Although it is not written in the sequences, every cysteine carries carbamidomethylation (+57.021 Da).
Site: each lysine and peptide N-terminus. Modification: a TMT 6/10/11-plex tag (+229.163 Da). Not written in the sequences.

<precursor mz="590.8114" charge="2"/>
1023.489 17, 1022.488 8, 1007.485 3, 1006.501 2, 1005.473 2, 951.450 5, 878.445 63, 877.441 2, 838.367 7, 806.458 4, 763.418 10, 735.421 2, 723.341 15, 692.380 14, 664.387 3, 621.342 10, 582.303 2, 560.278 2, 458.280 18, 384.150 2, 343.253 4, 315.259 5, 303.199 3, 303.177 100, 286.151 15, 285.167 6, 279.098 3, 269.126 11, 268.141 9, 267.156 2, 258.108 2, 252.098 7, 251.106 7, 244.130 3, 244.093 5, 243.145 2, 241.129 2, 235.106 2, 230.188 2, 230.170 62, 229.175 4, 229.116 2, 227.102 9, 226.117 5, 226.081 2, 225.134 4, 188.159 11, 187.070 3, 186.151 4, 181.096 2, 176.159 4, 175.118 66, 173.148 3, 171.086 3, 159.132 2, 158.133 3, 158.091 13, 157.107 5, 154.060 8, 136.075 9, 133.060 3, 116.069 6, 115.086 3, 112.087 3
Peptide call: LDYAADQR
Certainty: 99%
PTMs: only the fixed ones; Molecular formula: C48[13C]4H82N13[15N]O17; Matched intensity: 73%; Bonds covered: 7 of 7; Precursor neutral mass: 1179.608 Da; Stretches of unproven order: none
Peak identities:
175.118	y1
303.177	y2
560.278	y5
723.341	y6
838.367	y7
343.253	b1
458.280	b2
621.342	b3
692.380	b4
763.418	b5
878.445	b6
1006.501	b7
157.107	y1-H2O
158.091	y1-NH3
285.167	y2-H2O
286.151	y2-NH3
315.259	a1
664.387	a4
735.421	a5
582.303	p-NH3++
187.070	int. AD
235.106	int. YA
244.093	int. DQ
258.108	int. AAD
279.098	int. DY
112.087	immonium R-NH3
136.075	immonium Y
230.170	tag ion

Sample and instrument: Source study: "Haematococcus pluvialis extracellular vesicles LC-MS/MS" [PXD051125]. EVs isolated from culture medium; proteins extracted with an exosome protein kit, reduced with DTT, alkylated with iodoacetamide, trypsin digested, C18 desalted, TMT labelled, HPLC fractionated, LC-MS/MS, MaxQuant. Sample conditions: organism: Haematococcus pluvialis; material: extracellular vesicles from culture medium; treatment: high light (350 µmol/m2/s) and sodium acetate (45 mM) stress; extract: exosome protein extraction kit, tryptic peptides; method: TMT labelling, HPLC fractionation, LC-MS/MS. The digestion used trypsin.